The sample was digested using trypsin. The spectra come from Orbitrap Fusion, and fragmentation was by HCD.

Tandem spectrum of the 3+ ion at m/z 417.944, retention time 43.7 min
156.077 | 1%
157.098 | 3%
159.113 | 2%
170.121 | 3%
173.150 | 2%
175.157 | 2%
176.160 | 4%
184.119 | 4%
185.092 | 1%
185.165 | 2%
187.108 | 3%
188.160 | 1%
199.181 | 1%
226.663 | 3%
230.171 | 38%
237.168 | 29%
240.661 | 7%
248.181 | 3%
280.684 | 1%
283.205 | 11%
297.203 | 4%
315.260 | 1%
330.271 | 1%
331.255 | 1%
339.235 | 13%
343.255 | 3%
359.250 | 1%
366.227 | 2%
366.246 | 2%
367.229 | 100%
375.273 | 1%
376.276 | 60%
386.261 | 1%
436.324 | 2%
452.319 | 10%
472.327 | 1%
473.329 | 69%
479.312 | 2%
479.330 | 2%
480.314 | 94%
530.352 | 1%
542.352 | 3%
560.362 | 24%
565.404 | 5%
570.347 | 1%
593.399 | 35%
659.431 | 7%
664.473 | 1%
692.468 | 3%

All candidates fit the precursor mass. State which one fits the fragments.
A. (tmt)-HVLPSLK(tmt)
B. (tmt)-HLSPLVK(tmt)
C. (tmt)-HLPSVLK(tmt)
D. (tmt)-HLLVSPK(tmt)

D: (tmt)-HLLVSPK(tmt). Matched b and y ions stand at 3 for A, 5 for B, 5 for C and 13 for D.

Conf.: 99%
Fragment ions:
367.229	b1
480.314	b2
473.329	y2
376.276	y1
230.171	tag ion
593.399	b3
237.168	y2²⁺
560.362	y3
339.235	a1
452.319	a2
240.661	b2²⁺
659.431	y4
565.404	a3
184.119	b1²⁺
297.203	b3²⁺
542.352	y3-H2O
157.098	int SP-CO
187.108	int VS
692.468	b4
159.113	int VS-CO
359.250	y1-NH3
280.684	y3²⁺
185.092	int SP
664.473	a4